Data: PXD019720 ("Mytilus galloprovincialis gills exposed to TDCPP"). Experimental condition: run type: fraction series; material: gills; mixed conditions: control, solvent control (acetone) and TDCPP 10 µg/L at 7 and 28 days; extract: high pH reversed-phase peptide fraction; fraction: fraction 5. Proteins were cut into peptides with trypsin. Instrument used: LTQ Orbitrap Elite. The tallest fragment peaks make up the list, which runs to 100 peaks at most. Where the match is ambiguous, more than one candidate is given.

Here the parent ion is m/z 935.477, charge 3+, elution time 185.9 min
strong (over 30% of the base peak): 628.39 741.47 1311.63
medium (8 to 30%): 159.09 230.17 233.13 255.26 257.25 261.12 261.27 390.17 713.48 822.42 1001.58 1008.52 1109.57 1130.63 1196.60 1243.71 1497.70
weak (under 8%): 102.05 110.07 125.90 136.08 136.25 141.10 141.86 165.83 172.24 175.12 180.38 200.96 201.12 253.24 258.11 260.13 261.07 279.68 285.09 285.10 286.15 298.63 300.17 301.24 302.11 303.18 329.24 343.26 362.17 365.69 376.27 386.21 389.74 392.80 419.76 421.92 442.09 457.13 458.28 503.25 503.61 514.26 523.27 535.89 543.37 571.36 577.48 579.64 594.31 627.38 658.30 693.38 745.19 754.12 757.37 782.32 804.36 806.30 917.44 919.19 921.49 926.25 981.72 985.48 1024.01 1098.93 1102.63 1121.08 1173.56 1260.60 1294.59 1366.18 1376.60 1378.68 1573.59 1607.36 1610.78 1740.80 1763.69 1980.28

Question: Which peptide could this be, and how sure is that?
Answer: (+229.16)-VELGIPYELWDSTSVEVAHM(+15.99)QR
Posterior probability: 99%

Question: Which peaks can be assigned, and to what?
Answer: 741.47 (b5) | 628.39 (b4) | 1311.63 (y12-CH4SO) | 1130.63 (b8) | 713.48 (a5) | 1196.60 (y11-CH4SO) | 1497.70 (y13-CH4SO) | 159.09 (W immonium) | 390.17 (int. PYE) | 1008.52 (y9-CH4SO) | 1243.71 (b9) | 1109.57 (y10-CH4SO) | 261.12 (int. PY) | 822.42 (y7-CH4SO) | 230.17 (cleaved tag) | 1001.58 (b7) | 233.13 (int. PY-CO) | 571.36 (b3) | 921.49 (y8-CH4SO) | 594.31 (y5-CH4SO) | 458.28 (b2) | 693.38 (y6-CH4SO) | 1173.56 (y10) | 1610.78 (y14-CH4SO) | 329.24 (b1) | 658.30 (y5) | 110.07 (H immonium) | 1102.63 (a8) | 302.11 (int. WD) | 523.27 (y4-CH4SO) | 985.48 (y8) | 757.37 (y6) | 102.05 (E immonium) | 1260.60 (y11) | 136.08 (Y immonium) | 543.37 (a3) | 386.21 (y3-CH4SO) | 300.17 (int. LW) | 286.15 (y2-NH3) | 804.36 (int. PYELWD) | 301.24 (a1) | 503.25 (int. IPYE) | 175.12 (y1) | 303.18 (y2) | 285.10 (int. HM(+15.99))

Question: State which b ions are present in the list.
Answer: b1, b2, b3, b4, b5, b7, b8 and b9.

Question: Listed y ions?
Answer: y1, y2, y5, y6, y8, y10 and y11.

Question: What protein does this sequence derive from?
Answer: CCHC-type domain-containing protein (MGAL_10B061343, A0A8B6F950), residues 132 to 153; it is shared, with other genes numbering 1.

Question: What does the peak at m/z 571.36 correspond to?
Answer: m/z 571.36 is b3: the first 3 residues (VEL), charge 1+.